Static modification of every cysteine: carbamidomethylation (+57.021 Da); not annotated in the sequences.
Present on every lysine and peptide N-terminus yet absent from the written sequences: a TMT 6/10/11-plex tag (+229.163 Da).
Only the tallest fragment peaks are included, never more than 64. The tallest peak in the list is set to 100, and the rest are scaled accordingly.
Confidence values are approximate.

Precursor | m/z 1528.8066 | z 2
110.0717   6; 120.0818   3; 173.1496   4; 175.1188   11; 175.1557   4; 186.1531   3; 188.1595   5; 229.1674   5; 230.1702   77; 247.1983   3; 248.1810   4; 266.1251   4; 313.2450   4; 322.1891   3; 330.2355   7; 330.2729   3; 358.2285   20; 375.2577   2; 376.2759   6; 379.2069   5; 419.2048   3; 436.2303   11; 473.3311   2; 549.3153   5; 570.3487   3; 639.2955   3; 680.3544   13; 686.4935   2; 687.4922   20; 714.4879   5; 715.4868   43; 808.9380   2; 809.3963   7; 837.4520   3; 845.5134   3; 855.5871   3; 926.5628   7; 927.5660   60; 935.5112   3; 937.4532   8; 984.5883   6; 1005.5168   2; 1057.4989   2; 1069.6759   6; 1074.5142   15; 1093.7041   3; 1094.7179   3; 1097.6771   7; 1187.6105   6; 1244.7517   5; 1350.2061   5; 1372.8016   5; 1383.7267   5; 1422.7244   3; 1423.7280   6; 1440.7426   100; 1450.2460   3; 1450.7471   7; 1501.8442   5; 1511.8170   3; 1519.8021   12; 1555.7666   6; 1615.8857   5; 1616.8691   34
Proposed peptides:
#1 QKPDGIFQEDGPVIHQEMIGGFR: almost certain
PTMs: only the fixed ones
Calculated mass: 3055.5955 Da
Mass error: +1.0 ppm
Share of listed intensity explained: 85%
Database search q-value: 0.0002
Fragment matches:
- Imm-H, 110.0717
- Imm-F, 120.0818
- y1, 175.1188
- whole tag, 230.1702
- internal HQ, 266.1251
- y2, 322.1891
- a1, 330.2355
- b1, 358.2285
- y3, 379.2069
- y4-NH3, 419.2048
- y4, 436.2303
- y5, 549.3153
- internal KPD, 570.3487
- y6, 680.3544
- a2, 687.4922
- b2, 715.4868
- y7, 809.3963
- b11 2+, 837.4520
- b4, 927.5660
- b13 2+, 935.5112
- y8, 937.4532
- b5, 984.5883
- y9-NH3, 1057.4989
- a6, 1069.6759
- y9, 1074.5142
- b6, 1097.6771
- y10, 1187.6105
- b7, 1244.7517
- y22 2+, 1350.2061
- b8, 1372.8016
- y12, 1383.7267
- y13-H2O, 1422.7244
- y13-NH3, 1423.7280
- y13, 1440.7426
- b9, 1501.8442
- p-H2O 2+, 1519.8021
- y14, 1555.7666
- b10, 1616.8691

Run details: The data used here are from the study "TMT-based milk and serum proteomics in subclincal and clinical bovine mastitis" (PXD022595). Sample from Bos taurus. Conditions of this sample: material: serum. Cleaved with trypsin. For these measurements the instrument was Q Exactive.